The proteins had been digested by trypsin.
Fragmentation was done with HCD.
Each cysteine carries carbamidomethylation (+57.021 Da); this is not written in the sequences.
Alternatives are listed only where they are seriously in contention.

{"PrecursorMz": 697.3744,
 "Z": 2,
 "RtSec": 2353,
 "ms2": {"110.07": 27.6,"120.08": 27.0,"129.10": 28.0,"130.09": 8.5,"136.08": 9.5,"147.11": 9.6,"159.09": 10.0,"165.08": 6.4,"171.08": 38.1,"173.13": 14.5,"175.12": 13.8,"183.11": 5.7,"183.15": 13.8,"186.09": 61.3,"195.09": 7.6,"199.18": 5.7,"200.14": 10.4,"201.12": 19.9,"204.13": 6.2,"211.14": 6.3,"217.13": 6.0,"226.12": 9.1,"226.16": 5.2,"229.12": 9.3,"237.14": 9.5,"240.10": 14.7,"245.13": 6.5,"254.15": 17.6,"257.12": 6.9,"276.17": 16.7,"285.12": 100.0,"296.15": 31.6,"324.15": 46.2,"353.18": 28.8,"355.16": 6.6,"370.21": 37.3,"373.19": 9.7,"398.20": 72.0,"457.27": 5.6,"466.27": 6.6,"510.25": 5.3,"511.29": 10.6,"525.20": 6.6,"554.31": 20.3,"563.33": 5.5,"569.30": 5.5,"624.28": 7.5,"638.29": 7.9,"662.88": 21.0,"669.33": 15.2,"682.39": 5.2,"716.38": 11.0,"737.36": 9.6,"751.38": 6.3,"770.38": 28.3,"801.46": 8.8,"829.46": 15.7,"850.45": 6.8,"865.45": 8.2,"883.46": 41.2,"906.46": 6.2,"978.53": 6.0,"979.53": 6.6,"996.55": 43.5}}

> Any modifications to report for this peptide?
Yes, the peptide carries acetylation on the N-terminus.

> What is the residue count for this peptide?
13 residues.

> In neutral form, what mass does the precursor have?
1392.734 Da, i.e. (m/z − 1.00728) × 2.

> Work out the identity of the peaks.
147.11: y1, 554.31: y5, 669.33: y6, 770.38: y7, 883.46: y8, 996.55: y9, 171.08: b2, 285.12: b3, 398.20: b4, 511.29: b5, 129.10: y1-H2O, 130.09: y1-NH3, 865.45: y8-H2O, 978.53: y9-H2O, 979.53: y9-NH3, 257.12: a3, 370.21: a4, 186.09: internal AN, 195.09: internal GH, 237.14: internal HV, 110.07: imm(H)

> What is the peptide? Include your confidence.
[Acetyl]-GANILLTDNGHVK 99%

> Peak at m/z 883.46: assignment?
Ion y8 is the peak at m/z 883.46: the last 8 residues (LTDNGHVK), charge 1+.

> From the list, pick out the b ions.
b2, b3, b4 and b5.

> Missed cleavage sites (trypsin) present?
Missed cleavages: none.